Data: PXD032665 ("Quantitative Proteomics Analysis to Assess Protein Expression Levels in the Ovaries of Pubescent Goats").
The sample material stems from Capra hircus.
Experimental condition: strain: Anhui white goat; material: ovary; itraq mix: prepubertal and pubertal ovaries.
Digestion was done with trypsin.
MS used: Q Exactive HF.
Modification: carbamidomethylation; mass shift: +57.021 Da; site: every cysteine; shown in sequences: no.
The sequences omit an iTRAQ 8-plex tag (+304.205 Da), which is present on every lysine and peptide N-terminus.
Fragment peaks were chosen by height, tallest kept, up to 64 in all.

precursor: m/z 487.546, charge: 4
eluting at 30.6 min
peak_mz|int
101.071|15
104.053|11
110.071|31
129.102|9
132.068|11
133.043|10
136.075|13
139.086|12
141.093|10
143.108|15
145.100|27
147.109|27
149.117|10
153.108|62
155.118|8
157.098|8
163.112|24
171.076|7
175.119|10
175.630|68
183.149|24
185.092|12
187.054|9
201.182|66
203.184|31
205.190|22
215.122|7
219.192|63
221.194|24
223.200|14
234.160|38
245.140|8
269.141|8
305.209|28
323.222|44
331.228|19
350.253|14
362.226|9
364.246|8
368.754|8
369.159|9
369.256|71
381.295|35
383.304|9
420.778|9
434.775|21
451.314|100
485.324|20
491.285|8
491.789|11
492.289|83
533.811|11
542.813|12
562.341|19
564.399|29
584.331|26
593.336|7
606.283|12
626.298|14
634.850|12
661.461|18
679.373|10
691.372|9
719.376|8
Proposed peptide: KMDTTTPLK, 99%
Mods: only the fixed ones
Theoretical neutral mass: 1946.1639 Da
Share of listed intensity explained: 31%
Backbone bonds with an ion: 8 of 8
Order taken from the database: none
Peak annotations: 104.053 (immonium M), 305.209 (whole tag), 331.228 (y3^2), 369.256 (b1^2), 434.775 (b2^2), 451.314 (y1), 492.289 (b3^2), 533.811 (b4-H2O^2), 542.813 (b4^2), 564.399 (y2), 584.331 (b5-H2O^2), 593.336 (b5^2), 634.850 (b6-H2O^2)